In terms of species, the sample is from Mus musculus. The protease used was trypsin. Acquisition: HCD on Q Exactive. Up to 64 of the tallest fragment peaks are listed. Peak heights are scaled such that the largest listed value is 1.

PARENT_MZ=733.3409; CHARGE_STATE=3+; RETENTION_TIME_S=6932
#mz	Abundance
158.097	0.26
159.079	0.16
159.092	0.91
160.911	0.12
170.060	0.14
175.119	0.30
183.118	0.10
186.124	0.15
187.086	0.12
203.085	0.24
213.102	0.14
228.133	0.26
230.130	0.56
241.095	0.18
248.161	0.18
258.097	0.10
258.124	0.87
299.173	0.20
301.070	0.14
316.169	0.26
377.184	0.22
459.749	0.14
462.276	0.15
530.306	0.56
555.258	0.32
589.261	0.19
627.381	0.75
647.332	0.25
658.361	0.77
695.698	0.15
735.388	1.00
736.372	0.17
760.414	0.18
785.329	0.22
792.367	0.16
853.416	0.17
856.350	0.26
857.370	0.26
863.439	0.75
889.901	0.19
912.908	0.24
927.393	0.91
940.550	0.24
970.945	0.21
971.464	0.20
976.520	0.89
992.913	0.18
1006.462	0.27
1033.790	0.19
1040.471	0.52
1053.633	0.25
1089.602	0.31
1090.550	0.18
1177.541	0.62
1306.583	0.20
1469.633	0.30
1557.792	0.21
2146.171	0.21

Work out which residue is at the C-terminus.
That is lysine (K).

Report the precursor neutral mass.
2197.001 Da, obtained as 3 × (m/z − 1.00728).

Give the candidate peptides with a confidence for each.
* WAVQMLYEHIAADDC[+57.0215]FTK, 0.99

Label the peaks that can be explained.
159.092 imm(W), 230.130 a2, 248.161 y2, 258.124 b2, 299.173 internal AVQ, 555.258 y4, 589.261 y10 2+, 785.329 y6, 856.350 y7, 857.370 y14 2+, 912.908 y15-NH3 2+, 927.393 y8, 970.945 y16 2+, 1006.462 y17 2+, 1040.471 y9, 1177.541 y10, 1306.583 y11, 1469.633 y12

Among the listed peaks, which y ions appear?
y2, y4, y6, y7, y8, y9, y10, y11, y12, y14, y16 and y17.